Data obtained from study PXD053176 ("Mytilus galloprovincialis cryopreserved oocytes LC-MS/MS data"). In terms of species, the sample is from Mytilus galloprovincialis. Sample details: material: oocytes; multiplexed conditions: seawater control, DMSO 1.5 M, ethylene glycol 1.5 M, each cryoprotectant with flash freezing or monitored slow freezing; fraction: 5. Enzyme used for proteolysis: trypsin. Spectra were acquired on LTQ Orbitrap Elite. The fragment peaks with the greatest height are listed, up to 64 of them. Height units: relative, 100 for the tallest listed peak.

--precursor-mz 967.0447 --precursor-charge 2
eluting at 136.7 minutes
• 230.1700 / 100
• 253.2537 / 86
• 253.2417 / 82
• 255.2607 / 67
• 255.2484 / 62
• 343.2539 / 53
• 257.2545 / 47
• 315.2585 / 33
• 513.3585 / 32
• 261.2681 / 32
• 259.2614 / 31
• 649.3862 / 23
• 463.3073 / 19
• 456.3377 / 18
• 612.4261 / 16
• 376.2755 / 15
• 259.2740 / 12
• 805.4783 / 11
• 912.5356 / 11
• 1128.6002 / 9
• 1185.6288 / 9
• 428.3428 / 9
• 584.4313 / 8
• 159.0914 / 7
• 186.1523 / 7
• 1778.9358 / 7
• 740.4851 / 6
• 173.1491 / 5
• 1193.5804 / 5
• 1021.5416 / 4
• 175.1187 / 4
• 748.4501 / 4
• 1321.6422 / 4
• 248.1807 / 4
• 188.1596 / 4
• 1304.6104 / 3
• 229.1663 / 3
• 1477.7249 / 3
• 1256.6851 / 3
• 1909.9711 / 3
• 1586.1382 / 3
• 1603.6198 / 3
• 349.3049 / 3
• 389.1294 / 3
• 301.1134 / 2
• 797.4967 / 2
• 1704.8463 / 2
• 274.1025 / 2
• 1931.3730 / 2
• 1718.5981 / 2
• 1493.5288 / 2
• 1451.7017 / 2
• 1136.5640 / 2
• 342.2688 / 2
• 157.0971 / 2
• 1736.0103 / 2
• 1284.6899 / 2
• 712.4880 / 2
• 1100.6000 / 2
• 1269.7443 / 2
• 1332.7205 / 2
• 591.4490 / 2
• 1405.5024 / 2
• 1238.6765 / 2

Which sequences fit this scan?
(tmt)-LIGVQGDSEGVWSK(tmt)
Match probability: 99%

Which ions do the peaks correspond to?
- 159.0914: Imm-W
- 230.1700: whole tag
- 274.1025: int SEG
- 301.1134: int QGD
- 315.2585: a1
- 343.2539: b1
- 376.2755: y1
- 389.1294: int GDSE
- 428.3428: a2
- 456.3377: b2
- 463.3073: y2
- 513.3585: b3
- 584.4313: a4
- 612.4261: b4
- 649.3862: y3
- 712.4880: a5
- 740.4851: b5
- 748.4501: y4
- 797.4967: b6
- 805.4783: y5
- 912.5356: b7
- 1021.5416: y7
- 1128.6002: b9
- 1136.5640: y8
- 1185.6288: b10
- 1193.5804: y9
- 1284.6899: b11
- 1304.6104: y10-NH3
- 1321.6422: y10
- 1477.7249: y12

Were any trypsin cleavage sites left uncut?
No missed cleavages.

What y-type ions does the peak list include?
y1, y2, y3, y4, y5, y7, y8, y9, y10 and y12.

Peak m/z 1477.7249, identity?
The peak at m/z 1477.7249 belongs to y12, i.e. the last 12 residues (GVQGDSEGVWSK), charge 1+.